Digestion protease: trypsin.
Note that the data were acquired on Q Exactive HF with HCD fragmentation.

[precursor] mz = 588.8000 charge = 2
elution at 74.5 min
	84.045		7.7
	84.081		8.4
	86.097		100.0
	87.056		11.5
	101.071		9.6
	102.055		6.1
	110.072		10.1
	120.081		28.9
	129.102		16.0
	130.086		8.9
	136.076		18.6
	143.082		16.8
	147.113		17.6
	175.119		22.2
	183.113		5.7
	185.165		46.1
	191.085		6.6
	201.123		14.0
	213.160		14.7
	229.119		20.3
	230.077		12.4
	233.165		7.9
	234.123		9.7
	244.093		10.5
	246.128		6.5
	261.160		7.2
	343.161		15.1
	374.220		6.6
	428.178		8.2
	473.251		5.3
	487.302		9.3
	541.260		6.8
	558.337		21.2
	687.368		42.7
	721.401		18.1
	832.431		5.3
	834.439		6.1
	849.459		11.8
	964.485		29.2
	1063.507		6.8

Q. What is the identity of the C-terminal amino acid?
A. Lysine, i.e. K.

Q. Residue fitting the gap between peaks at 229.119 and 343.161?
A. Difference 114.042, in line with asparagine (N) (residue mass 114.043).

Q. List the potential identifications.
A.
1. IN[Deamidated]NFPSENLK (98%)

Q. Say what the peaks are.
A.
84.045 immonium E-18
84.081 immonium K-17
86.097 immonium L/I
87.056 immonium N
102.055 immonium E
120.081 immonium F
129.102 y(1)-18
130.086 y(1)-17
147.113 y(1)
201.123 a(2)
229.119 b(2)
230.077 int. N[Deamidated]N
244.093 int. EN
343.161 b(3)
428.178 int. PSEN
541.260 int. PSENL
687.368 y(6)
834.439 y(7)
1063.507 y(9)

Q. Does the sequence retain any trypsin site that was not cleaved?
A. Zero missed sites.

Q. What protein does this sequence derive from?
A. Thymosin beta (tth-1, O17389, Caenorhabditis elegans), residues 92 to 101.